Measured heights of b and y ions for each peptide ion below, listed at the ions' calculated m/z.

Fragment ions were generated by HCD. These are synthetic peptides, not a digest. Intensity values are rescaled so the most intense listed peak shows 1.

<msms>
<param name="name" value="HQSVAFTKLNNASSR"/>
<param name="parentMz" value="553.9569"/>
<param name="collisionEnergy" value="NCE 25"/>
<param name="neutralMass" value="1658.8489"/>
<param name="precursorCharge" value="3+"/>
<Mz>175.119 266.125 349.183 353.157 381.199 420.220 445.246 452.225 495.770 506.782 523.262 534.263 563.804 569.304 604.823 620.825 648.306 654.357 670.331 697.873 761.390 761.902 771.378 889.485 899.473 990.533</Mz>
<rel>0.02 0.43 0.09 0.05 0.03 0.10 0.13 0.02 0.08 0.19 0.13 0.14 0.03 0.09 0.16 0.03 0.44 0.09 0.15 1.00 0.41 0.56 0.15 0.09 0.06 0.06</rel>
<annotation>"y1" "b2" "y3" "b3" "y7(2+)" "y4" "y8(2+)" "b4" "y9(2+)" "b9(2+)" "b5" "y5" "b10(2+)" "y10(2+)" "y11(2+)" "b11(2+)" "y6" "y12(2+)" "b6" "y13(2+)" "y7" "y14(2+)" "b7" "y8" "b8" "y9"</annotation>
</msms>

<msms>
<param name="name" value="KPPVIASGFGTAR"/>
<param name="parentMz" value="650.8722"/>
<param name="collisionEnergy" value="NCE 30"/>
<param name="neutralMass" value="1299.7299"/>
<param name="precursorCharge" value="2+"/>
<Mz>175.119 226.155 404.225 422.276 535.360 538.298 551.294 586.825 606.397 608.315 695.347 766.384 879.468 978.537 1055.588 1075.589 1172.642</Mz>
<rel>0.02 0.08 0.01 0.01 0.02 0.08 0.01 1.00 0.01 0.02 0.06 0.11 0.10 0.05 0.01 0.39 0.05</rel>
<annotation>"y1" "b2" "y4" "b4" "b5" "y11(2+)" "y5" "y12(2+)" "b6" "y6" "y7" "y8" "y9" "y10" "b11" "y11" "y12"</annotation>
</msms>

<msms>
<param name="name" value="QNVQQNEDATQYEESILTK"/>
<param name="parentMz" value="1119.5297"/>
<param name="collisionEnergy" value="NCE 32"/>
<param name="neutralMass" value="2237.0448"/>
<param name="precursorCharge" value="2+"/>
<Mz>147.113 243.109 248.160 342.177 361.245 470.236 474.329 561.361 598.294 690.403 712.337 819.446 841.380 982.509 1211.615 1256.550 1282.652 1397.679 1526.722 1640.765 1768.824 1896.882</Mz>
<rel>0.24 1.00 0.66 0.91 0.83 0.29 0.29 0.62 0.05 0.40 0.04 0.49 0.03 0.64 0.54 0.03 0.48 0.51 0.33 0.53 0.15 0.09</rel>
<annotation>"y1" "b2" "y2" "b3" "y3" "b4" "y4" "y5" "b5" "y6" "b6" "y7" "b7" "y8" "y10" "b11" "y11" "y12" "y13" "y14" "y15" "y16"</annotation>
</msms>

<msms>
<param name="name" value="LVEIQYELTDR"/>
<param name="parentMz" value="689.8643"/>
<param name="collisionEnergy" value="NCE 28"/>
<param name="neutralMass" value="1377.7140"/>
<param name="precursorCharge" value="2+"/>
<Mz>175.119 213.160 290.146 342.202 391.194 455.286 462.725 504.278 519.267 583.345 583.788 633.320 633.322 746.408 796.384 875.451 924.442 988.535 1037.526 1166.569 1265.637</Mz>
<rel>0.10 0.66 0.06 0.71 0.16 0.13 0.06 0.21 0.06 0.06 0.06 0.36 0.36 0.03 0.82 0.03 0.92 0.01 0.56 1.00 0.07</rel>
<annotation>"y1" "b2" "y2" "b3" "y3" "b4" "y7(2+)" "y4" "y8(2+)" "b5" "y9(2+)" "y5" "y10(2+)" "b6" "y6" "b7" "y7" "b8" "y8" "y9" "y10"</annotation>
</msms>